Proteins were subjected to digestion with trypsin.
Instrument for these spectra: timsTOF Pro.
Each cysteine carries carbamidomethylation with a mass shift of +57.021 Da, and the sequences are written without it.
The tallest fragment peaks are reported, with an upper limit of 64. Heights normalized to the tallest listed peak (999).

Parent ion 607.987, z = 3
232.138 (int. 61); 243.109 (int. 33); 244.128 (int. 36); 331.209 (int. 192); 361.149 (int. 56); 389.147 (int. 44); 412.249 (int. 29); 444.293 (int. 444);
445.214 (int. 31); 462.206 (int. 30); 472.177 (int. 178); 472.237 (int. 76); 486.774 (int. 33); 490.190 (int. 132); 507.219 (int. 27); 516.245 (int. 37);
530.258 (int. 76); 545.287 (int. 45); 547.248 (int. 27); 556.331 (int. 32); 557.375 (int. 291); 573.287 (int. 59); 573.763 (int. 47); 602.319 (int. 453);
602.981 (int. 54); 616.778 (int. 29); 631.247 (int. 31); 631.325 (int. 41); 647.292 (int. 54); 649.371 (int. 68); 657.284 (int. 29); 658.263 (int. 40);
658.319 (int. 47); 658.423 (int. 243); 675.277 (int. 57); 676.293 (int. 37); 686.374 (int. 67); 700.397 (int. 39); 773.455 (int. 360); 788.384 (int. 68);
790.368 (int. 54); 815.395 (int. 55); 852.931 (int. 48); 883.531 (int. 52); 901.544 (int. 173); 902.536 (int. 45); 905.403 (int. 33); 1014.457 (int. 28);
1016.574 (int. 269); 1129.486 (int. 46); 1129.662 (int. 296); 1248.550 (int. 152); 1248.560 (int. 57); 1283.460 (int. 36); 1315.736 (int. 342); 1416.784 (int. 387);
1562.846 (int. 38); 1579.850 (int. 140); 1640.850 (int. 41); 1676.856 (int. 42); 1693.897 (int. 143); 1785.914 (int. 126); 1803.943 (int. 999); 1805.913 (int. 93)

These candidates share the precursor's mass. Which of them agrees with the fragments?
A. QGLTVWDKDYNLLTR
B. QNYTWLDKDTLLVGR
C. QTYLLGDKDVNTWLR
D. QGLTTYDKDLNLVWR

Final answer: B, QNYTWLDKDTLLVGR.

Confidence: 0.99
Identified fragments: 232.138 y2 +GR; 331.209 y3 +V; 444.293 y4 +L; 557.375 y5 +L; 658.423 y6 +T; 773.455 y7 +D; 901.544 y8 +K; 1016.574 y9 +D; 1129.662 y10 +L; 1315.736 y11 +W; 1416.784 y12 +T; 1579.850 y13 +Y; 1693.897 y14 +N; 243.109 b2 +QN; 507.219 b4 +YT; 883.531 y8-H2O; 556.331 y10-H2O++; 649.371 y11-H2O++; 1676.856 y14-NH3; 389.147 b3-NH3; 490.190 b4-NH3; 516.245 b8-H2O++; 573.763 b9-H2O++; 1248.550 b10-NH3; 602.319 parent-NH3+++; 244.128 internal DK; 472.237 internal LDKD